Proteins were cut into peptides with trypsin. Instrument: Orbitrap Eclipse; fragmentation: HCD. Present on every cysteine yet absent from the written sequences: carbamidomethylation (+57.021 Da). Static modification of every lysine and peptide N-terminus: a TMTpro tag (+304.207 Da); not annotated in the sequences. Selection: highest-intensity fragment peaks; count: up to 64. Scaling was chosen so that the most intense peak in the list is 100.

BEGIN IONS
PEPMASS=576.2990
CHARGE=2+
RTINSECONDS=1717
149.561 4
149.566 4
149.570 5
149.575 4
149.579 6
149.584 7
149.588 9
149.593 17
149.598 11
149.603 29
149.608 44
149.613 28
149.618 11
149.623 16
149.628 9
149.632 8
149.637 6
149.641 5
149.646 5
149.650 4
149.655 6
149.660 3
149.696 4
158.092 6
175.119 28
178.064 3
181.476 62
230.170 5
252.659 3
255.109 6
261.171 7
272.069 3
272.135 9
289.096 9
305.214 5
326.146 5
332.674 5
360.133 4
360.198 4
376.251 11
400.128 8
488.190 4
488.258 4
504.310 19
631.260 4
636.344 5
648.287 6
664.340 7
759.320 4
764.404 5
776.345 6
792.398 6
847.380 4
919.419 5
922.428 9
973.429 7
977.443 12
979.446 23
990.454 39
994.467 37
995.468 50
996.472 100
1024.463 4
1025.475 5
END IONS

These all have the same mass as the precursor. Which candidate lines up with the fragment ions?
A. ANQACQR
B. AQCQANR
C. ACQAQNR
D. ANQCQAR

B (AQCQANR). Totals of matched b and y ions: 3 for A, 9 for B, 5 for C and 3 for D.

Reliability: very strong, 99%
Fragment ions: y1-NH3+ 158.092, y1+ 175.119, y2-NH3+ 272.135, tag ion 305.214, y3+ 360.198, b1+ 376.251, y4+ 488.258, b2+ 504.310, y5-NH3+ 631.260, a3+ 636.344, y5+ 648.287, b3+ 664.340, y6-NH3+ 759.320, a4+ 764.404, y6+ 776.345, b4+ 792.398